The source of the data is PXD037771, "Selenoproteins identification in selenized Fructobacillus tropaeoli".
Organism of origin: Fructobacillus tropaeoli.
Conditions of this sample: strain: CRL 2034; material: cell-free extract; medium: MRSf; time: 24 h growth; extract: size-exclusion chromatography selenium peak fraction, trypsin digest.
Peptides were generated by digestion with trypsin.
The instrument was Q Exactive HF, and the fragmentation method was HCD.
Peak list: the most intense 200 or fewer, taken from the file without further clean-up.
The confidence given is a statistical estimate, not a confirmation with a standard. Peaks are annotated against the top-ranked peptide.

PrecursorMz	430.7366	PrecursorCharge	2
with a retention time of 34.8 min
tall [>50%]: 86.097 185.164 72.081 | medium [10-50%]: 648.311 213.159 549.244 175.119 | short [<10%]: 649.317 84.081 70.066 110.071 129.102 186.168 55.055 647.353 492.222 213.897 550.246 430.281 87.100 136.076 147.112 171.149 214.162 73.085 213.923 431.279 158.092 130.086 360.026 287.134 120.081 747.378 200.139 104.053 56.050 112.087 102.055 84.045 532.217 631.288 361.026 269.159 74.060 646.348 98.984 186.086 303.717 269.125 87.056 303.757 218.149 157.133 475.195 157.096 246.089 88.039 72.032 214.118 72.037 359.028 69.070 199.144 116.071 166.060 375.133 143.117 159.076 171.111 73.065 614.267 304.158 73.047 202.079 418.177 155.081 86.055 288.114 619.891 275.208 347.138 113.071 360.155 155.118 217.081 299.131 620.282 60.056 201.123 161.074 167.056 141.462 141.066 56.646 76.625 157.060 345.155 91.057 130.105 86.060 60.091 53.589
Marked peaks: 72.081 -> imm. V, 73.085 -> imm. V isotope, 84.045 -> imm. E-H2O, 86.097 -> imm. L/I, 87.100 -> imm. L/I isotope, 102.055 -> imm. E, 104.053 -> imm. M, 112.087 -> imm. R-NH3, 129.102 -> VG-CO internal, 130.105 -> VG-CO internal isotope, 157.096 -> VG internal, 158.092 -> y1-NH3+, 171.149 -> VV-CO internal, 175.119 -> y1+, 185.164 -> a2+, 186.168 -> a2+ isotope, 199.144 -> VV internal, 213.159 -> b2+, 214.118 -> VGG internal, 246.089 -> GGM internal, 287.134 -> y2-NH3+, 304.158 -> y2+, 375.133 -> GGME internal, 418.177 -> y3-NH3+, 475.195 -> y4-NH3+, 492.222 -> y4+, 532.217 -> y5-NH3+, 549.244 -> y5+, 550.246 -> y5+ isotope, 631.288 -> y6-NH3+, 648.311 -> y6+, 649.317 -> y6+ isotope, 747.378 -> y7+
Match: LVVGGMER, 0.99
Monoisotopic mass: 859.4586 Da | Mass error: +0.1 ppm | Share of listed intensity explained: 79% | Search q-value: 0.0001 | From protein: Lysine--tRNA ligase (lysS, A0ABN9YSJ0) | Protein positions: 239-246 | Species: Fructobacillus tropaeoli | Observed mass: 859.459 Da | Order not shown by the fragments: G5-M6